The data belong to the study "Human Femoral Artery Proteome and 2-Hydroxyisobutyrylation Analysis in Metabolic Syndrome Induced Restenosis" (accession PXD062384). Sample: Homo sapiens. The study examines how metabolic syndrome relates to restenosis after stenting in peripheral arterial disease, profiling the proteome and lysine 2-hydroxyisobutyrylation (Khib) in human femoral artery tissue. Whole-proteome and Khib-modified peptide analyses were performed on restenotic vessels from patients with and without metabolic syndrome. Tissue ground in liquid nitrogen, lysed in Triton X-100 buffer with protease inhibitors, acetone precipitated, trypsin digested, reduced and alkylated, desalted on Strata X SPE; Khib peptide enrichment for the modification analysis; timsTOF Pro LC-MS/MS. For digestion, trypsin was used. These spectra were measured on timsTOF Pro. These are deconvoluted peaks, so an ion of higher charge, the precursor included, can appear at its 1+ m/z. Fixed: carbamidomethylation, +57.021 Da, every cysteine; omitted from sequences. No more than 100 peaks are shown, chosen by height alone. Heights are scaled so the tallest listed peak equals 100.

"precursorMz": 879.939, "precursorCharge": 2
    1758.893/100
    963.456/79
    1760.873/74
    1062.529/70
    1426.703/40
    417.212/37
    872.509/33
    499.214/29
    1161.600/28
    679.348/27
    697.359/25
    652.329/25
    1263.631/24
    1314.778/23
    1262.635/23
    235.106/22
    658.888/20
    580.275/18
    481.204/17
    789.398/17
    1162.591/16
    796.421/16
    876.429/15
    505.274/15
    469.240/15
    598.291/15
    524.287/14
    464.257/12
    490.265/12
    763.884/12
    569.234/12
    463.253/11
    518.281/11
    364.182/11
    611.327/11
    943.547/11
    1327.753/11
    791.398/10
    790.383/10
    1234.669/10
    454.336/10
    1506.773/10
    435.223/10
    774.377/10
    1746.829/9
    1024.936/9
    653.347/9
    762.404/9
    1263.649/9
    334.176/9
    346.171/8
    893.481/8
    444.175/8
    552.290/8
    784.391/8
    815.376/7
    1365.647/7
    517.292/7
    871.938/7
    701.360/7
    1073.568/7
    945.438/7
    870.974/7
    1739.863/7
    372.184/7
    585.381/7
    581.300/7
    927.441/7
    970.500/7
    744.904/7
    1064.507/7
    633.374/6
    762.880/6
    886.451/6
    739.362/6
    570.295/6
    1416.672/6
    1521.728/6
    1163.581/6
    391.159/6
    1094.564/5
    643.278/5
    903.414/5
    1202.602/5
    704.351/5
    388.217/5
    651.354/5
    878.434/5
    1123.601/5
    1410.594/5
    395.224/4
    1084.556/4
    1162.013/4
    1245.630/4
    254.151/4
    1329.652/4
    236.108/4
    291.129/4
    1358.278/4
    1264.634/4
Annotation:
y3 +FTK: 395.224
y5 +EQ: 652.329
y6 +H: 789.398
y7 +S: 876.429
y8 +S: 963.456
y9 +V: 1062.529
y10 +V: 1161.600
y10^2+: 581.300
y11 +T: 1262.635
y13^2+ +VY: 762.880
b2 +YA: 235.106
b3 +V: 334.176
b5 +YT: 598.291
b6 +V: 697.359
b7 +V: 796.421
b9 +SS: 970.500
y4-18: 505.274
y8-18: 945.438
y11-17: 1245.630
y12-18^2+: 704.351
y13-18: 1506.773
b5-18: 580.275
b6-18: 679.348
a5: 570.295
int AVYT: 435.223
int VYTV: 463.253
b2 isotope: 236.108
y11 isotope: 1263.631
y11 isotope: 1263.649
y11 2nd isotope: 1264.634
Peptide: YAVYTVVSSHEQFTK - very high
PTMs: none
Elemental formula: C81H119N19O25
Matched intensity: 38%
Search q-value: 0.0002
Protein: Integrin alpha-X (ITGAX, P20702)
Measured neutral mass: 1757.863 Da